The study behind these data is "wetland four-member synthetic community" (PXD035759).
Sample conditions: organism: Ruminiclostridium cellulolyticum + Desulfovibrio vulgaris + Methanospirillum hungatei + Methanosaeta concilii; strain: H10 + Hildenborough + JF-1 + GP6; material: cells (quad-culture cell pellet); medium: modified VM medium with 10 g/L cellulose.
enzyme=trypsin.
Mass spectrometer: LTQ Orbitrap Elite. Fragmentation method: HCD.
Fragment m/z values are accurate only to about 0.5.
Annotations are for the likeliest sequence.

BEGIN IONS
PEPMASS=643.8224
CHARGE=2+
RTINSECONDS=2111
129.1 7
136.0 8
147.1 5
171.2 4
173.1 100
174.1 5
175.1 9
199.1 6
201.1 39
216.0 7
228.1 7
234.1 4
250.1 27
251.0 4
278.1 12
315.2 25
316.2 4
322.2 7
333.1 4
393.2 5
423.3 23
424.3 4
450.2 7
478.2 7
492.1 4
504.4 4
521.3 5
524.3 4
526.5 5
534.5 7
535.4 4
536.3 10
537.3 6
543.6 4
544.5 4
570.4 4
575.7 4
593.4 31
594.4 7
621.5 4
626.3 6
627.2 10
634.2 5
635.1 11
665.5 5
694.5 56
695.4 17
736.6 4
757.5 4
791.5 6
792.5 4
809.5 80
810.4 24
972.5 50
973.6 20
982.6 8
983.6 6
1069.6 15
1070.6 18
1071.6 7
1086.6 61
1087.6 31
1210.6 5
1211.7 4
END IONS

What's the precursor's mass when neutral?
The calculation (m/z − 1.00728) × 2 returns 1285.630 Da.

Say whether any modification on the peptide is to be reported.
None.

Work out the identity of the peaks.
136.0 Imm-Y
173.1 a2
175.1 y1
201.1 b2
315.2 b3
322.2 y2
423.3 y3
424.3 y3 isotope
450.2 a4
478.2 b4
536.3 y4
593.4 y5
594.4 y5 isotope
635.1 prec-H2O++
694.5 y6
695.4 y6 isotope
791.5 y7-H2O
809.5 y7
810.4 y7 isotope
972.5 y8
973.6 y8 isotope
1069.6 y9-NH3
1086.6 y9
1087.6 y9 isotope

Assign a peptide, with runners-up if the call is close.
  SLNYDTGITFR 99%

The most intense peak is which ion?
You are looking at a2 at m/z 173.1, which corresponds to the first 2 residues (SL), charge 1+, minus CO.

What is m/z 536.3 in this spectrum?
The identity of the m/z 536.3 peak is y4: the last 4 residues (ITFR), charge 1+.